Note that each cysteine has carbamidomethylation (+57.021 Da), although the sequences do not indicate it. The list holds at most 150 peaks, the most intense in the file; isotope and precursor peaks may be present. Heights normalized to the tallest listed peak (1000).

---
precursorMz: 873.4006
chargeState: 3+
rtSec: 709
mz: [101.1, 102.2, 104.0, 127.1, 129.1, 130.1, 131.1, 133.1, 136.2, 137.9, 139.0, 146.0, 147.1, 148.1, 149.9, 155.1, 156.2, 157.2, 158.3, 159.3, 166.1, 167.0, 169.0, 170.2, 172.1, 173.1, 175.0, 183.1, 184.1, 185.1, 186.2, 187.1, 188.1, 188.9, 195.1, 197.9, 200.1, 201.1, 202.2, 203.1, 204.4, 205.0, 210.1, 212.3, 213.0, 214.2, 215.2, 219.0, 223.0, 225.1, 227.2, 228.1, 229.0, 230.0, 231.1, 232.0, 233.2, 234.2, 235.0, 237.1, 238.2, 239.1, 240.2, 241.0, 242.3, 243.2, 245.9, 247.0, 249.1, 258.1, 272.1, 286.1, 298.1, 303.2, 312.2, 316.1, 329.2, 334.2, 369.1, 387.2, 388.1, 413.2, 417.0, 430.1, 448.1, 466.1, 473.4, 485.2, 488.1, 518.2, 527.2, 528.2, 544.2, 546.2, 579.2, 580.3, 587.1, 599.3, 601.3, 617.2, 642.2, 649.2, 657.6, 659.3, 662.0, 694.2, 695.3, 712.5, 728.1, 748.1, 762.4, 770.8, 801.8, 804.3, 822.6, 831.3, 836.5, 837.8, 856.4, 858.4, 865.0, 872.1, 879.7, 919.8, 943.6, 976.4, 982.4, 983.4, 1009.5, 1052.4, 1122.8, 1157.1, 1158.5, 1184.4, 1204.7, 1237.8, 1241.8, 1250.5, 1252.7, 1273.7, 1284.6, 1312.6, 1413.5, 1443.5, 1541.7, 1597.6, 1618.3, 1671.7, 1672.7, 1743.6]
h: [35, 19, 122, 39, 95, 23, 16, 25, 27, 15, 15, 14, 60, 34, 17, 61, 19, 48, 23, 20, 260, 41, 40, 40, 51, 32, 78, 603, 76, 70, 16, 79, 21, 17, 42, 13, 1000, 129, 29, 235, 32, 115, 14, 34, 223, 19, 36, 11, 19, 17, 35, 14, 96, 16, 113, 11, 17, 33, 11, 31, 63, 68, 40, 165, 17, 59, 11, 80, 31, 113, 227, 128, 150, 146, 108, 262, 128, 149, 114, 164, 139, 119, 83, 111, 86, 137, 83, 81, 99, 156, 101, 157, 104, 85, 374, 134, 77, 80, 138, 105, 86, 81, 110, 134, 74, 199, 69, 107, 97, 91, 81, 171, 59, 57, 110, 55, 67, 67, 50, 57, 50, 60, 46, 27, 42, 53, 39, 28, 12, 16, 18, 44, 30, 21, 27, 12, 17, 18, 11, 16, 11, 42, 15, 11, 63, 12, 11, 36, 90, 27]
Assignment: AQETMDSLAMVEGVSSCQDLYRK
Reliability: confident, 99%
Also possible: none
PTMs: only the fixed ones | Theoretical neutral mass: 2617.1822 Da | Matched intensity: 38% | Bonds covered: 13 of 22 | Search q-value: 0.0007
Fragment matches: [(104.0, "immonium M"), (129.1, "y1-18"), (136.2, "immonium Y"), (147.1, "y1"), (172.1, "a2"), (183.1, "b2-17"), (200.1, "b2"), (286.1, "y2-17"), (303.2, "y2"), (329.2, "b3"), (413.2, "b4-17"), (430.1, "b4"), (466.1, "y3"), (544.2, "b5-17"), (579.2, "y4"), (580.3, "y4 13C"), (659.3, "b6-17"), (694.2, "y5"), (695.3, "y5 13C"), (712.5, "y12-18(2+)"), (770.8, "y13(2+)"), (804.3, "y6-18"), (822.6, "y6"), (836.5, "y14(2+)"), (858.4, "b8-18"), (982.4, "y7"), (983.4, "y7 13C"), (1158.5, "b21(2+)"), (1312.6, "y11"), (1671.7, "y14")]

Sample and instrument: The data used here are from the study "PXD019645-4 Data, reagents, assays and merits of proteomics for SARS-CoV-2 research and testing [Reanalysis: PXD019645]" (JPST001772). Cell lysates digested, fractionated, analysed by LC-MS/MS on an Orbitrap Fusion Lumos. Proteins were proteolysed with trypsin. MS/MS acquired on Orbitrap Fusion Lumos. Fragments were measured at unit resolution, so match them within 0.5 m/z.